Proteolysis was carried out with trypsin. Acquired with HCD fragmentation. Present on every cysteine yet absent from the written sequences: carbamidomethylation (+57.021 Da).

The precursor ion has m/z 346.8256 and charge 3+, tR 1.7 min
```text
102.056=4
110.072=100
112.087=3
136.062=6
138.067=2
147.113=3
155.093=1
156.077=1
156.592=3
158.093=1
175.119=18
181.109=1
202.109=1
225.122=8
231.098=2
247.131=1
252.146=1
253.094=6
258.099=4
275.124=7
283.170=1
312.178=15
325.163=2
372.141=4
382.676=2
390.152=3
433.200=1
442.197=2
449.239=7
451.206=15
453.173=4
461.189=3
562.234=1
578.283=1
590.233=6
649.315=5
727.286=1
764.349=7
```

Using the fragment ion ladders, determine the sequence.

Precursor m/z 346.8256 at 3+ works out to 1037.455 Da neutral mass.

y-ion ladder, read starting at the C-terminus, from H2O plus a proton (19.018):
y1 175.119: +156.101 = R
y2 312.178: +137.059 = H
y3 449.239: +137.061 = H
y4 578.283: +129.044 = E
y5 649.315: +71.032 = A
y6 764.349: +115.034 = D
Gap from the last y ion to MH+: 274.11 = perhaps H + H

b-ion series, N-terminus onward, starting at 1.007 (a proton):
b2 275.124: +274.117 = perhaps H + H
b3 390.152: +115.028 = D
b4 461.189: +71.037 = A
b5 590.233: +129.044 = E
b6 727.286: +137.053 = H
Delta mass, final b ion to full peptide (MH+ minus water): 293.17 = a gap consistent with H + R

From these steps alone: {274.117}DAEHHR.

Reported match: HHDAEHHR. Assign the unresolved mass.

The gap of 274.117 is HH, calculated 274.118.
Whole peptide: calculated 1037.454 Da, measured 1037.455.

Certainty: very high
Fragment assignments: {"102.056": "immonium E", "110.072": "immonium H", "112.087": "immonium R-NH3", "138.067": "b2 2+", "156.592": "y2 2+", "158.093": "y1-NH3", "175.119": "y1", "225.122": "y3 2+", "231.098": "b4 2+", "247.131": "a2", "253.094": "internal HD", "275.124": "b2", "312.178": "y2", "325.163": "y5 2+", "372.141": "b3-H2O", "382.676": "y6 2+", "390.152": "b3", "442.197": "y7-H2O 2+", "449.239": "y3", "451.206": "y7 2+", "453.173": "internal HDAE", "461.189": "b4", "562.234": "a5", "578.283": "y4", "590.233": "b5", "649.315": "y5", "727.286": "b6", "764.349": "y6"}